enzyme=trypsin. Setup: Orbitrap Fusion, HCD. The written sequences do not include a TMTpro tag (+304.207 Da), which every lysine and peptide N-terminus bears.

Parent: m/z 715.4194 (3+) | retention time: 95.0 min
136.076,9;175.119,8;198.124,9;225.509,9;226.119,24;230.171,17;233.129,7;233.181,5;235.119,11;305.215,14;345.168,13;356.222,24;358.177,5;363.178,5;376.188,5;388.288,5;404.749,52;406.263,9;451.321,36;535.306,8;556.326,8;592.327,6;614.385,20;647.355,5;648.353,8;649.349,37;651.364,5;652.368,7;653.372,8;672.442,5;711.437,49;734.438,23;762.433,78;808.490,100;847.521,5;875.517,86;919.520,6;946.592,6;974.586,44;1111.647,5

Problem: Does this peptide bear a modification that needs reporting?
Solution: No, there is none to report.

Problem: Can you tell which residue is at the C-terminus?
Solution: Lysine, K.

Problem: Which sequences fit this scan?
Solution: TEGGILVHPQPPYK
Confidence in the match: 99%
Could also be: n/a

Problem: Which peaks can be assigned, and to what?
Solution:
imm. Y 136.076
internal PQ-CO 198.124
internal PQ 226.119
internal HP 235.119
tag ion 305.215
y3^2 356.222
internal PPY 358.177
internal HPQ 363.178
y4^2 404.749
b1 406.263
y1 451.321
b2 535.306
b8^2 556.326
b3 592.327
y2 614.385
b4 649.349
y3 711.437
a5 734.438
b5 762.433
y4 808.490
a6 847.521
b6 875.517
y5-NH3 919.520
a7 946.592
b7 974.586
b8 1111.647

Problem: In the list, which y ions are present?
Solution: y1, y2, y3 and y4.